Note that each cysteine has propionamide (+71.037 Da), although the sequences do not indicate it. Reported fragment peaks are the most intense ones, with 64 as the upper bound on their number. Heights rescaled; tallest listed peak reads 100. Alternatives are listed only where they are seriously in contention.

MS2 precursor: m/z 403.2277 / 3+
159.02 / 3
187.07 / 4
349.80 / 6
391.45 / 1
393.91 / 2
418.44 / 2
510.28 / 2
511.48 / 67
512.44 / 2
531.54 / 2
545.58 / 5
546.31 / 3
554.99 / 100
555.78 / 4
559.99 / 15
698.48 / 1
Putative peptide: VSGEHPILIDK, 99%
Modified residues: none
Elemental formula: C54H90N14O17
Theoretical neutral mass: 1206.6608 Da
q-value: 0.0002
Neutral mass: 1206.661 Da
Residues whose order the peaks leave open: G3-H5, P6-D10
What each peak is:
* 159.02 = a2
* 187.07 = b2
* 349.80 = y6++
* 510.28 = b5
* 511.48 = y9++
* 531.54 = b10++
* 554.99 = y10++
* 698.48 = y6

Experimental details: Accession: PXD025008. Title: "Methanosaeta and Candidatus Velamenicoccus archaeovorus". Differential ultracentrifugation (10 000 S and 100 S), protein extraction, SDS-PAGE with 10 slices per lane, in-gel trypsin digestion, C18 ZipTip cleanup, Easy-nLC II nano-HPLC with LTQ Orbitrap Velos MS/MS. Sample details: run type: fraction series; organism: Methanosaeta and Candidatus Velamenicoccus archaeovorus (enrichment culture); material: cells; medium: methanogenic medium with limonene as carbon source; extract: 10 000 S pellet (10kS cells); fraction: gel slice 02. The sample was digested using trypsin. MS instrument: LTQ Orbitrap Velos | fragmentation: CID. Low-resolution MS/MS; allow 0.5 m/z on fragment masses.